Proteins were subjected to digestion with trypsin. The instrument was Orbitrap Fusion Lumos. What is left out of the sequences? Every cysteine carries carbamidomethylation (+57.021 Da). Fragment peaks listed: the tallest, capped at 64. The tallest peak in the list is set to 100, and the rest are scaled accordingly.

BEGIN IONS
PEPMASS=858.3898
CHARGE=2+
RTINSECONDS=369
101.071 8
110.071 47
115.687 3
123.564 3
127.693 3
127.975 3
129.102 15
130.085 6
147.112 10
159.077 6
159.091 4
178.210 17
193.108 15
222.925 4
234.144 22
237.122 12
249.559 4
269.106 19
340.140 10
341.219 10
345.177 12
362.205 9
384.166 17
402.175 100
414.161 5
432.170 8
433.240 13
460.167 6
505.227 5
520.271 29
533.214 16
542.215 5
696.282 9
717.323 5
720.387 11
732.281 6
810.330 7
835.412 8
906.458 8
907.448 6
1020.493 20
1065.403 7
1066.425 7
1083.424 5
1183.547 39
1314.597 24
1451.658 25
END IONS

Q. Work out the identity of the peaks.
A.
  147.112 y1+
  234.144 y2+
  362.205 y3+
  433.240 y4+
  520.271 y5+
  720.387 y7+
  835.412 y8+
  906.458 y9+
  1020.493 y10+
  1183.547 y11+
  1314.597 y12+
  1451.658 y13+
  402.175 b3+
  533.214 b4+
  696.282 b5+
  810.330 b6+
  1083.424 b9+
  542.215 b9++
  129.102 y1-H2O+
  130.085 y1-NH3+
  345.177 y3-NH3+
  717.323 y13-H2O++
  384.166 b3-H2O+
  432.170 b7-H2O++
  1065.403 b9-H2O+
  237.122 a2+
  159.077 internal SA
  269.106 internal HM
  101.071 imm. Q
  110.071 imm. H

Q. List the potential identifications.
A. TYHMYNADSISAQSK
Chance of being right: 0.99
Runners-up: none found

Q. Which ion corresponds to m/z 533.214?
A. The ion at m/z 533.214 is b4+, corresponding to the first 4 residues (TYHM), charge 1+.

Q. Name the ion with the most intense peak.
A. The ion b3+ gives the peak at m/z 402.175; it corresponds to the first 3 residues (TYH), charge 1+.